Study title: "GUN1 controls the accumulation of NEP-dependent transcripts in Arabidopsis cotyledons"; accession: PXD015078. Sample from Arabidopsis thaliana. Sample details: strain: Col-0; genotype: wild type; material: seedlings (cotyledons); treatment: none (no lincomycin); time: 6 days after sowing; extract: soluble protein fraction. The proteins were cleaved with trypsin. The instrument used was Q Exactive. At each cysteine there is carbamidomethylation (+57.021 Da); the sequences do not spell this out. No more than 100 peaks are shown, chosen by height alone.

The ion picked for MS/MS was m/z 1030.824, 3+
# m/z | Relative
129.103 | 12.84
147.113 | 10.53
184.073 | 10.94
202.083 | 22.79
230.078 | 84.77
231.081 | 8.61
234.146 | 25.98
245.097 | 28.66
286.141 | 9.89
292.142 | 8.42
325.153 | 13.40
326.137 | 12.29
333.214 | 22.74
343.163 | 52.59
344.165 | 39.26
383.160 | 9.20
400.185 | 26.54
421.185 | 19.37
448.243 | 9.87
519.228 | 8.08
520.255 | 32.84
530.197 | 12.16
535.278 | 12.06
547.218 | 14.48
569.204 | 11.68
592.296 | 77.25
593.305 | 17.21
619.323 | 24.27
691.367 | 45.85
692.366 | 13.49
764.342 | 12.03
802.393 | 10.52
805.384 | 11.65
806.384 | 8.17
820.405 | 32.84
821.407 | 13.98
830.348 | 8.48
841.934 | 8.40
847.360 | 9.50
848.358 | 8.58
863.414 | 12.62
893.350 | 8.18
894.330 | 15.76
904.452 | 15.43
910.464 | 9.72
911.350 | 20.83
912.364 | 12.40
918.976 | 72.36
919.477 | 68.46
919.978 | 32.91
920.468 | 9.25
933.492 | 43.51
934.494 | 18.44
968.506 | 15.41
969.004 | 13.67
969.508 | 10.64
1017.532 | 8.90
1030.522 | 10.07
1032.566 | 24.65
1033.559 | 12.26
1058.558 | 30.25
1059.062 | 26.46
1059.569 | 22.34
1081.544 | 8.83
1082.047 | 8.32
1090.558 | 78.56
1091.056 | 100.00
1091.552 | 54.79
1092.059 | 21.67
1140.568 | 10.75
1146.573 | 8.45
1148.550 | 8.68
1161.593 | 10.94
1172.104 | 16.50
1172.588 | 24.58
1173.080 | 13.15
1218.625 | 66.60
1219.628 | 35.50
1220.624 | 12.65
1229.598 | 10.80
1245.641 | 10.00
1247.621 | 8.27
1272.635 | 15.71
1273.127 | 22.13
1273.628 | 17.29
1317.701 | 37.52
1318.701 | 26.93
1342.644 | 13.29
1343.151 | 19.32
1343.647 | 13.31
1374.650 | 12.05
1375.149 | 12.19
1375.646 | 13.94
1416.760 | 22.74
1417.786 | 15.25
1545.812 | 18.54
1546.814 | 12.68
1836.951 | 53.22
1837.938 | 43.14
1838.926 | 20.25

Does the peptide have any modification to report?
Yes, modified as follows: oxidation on M5 and oxidation on M10.

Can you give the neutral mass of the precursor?
Take the m/z, subtract 1.00728, multiply what remains by 3, and you get 3089.450 Da.

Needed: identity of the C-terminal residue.
Lysine [K].

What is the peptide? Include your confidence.
NDLGM(+15.99)SNYPM(+15.99)VPGHEVVGEVLEVGSDVSK
Conf.: 0.99

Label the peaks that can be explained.
y1-H2O 129.10
y1 147.11
a2 202.08
b2 230.08
b2 iso1 231.08
y2 234.15
int. PM(+15.99) 245.10
int. DLG 286.14
int. PGH 292.14
b3-H2O 325.15
b3-NH3 326.14
y3 333.21
b3 343.16
int. PM(+15.99)V 344.17
b4-NH3 383.16
b4 400.19
int. PGHE 421.19
y4 448.24
a5 519.23
int. PGHEV 520.26
b5-NH3 530.20
y5 535.28
b5 547.22
y6 592.30
y6 iso1 593.31
int. PGHEVV 619.32
y7 691.37
y7 iso1 692.37
y8-H2O 802.39
y8 820.41
y8 iso1 821.41
y16^2+ 841.93
b8-CH4SO 847.36
b8-CH4SO iso1 848.36
b8-H2O 893.35
b8-NH3 894.33
y18-NH3^2+ 910.46
b8 911.35
y18^2+ 918.98
y18^2+ iso1 919.48
y18^2+ iso2 919.98
y9 933.49
y9 iso1 934.49
y19^2+ 968.51
y19^2+ iso1 969.00
y19^2+ iso2 969.51
y10 1032.57
y21-CH4SO^2+ 1058.56
y21-CH4SO^2+ iso1 1059.06
y21-CH4SO^2+ iso2 1059.57
y21-H2O^2+ 1081.54
y21-H2O^2+ iso1 1082.05
y21^2+ 1090.56
y21^2+ iso1 1091.06
y21^2+ iso2 1091.55
y21^2+ iso3 1092.06
y11 1161.59
y22^2+ 1172.10
y12 1218.63
y12 iso1 1219.63
y12 iso2 1220.62
y24^2+ 1272.64
y24^2+ iso1 1273.13
y24^2+ iso2 1273.63
y13 1317.70
y13 iso1 1318.70
y26-CH4SO^2+ 1342.64
y26-CH4SO^2+ iso1 1343.15
y26-CH4SO^2+ iso2 1343.65
y26^2+ 1374.65
y26^2+ iso1 1375.15
y26^2+ iso2 1375.65
y14 1416.76
y15 1545.81
y15 iso1 1546.81
y18 1836.95

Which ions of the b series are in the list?
b2, b3, b4, b5 and b8.

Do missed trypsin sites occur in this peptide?
No missed sites.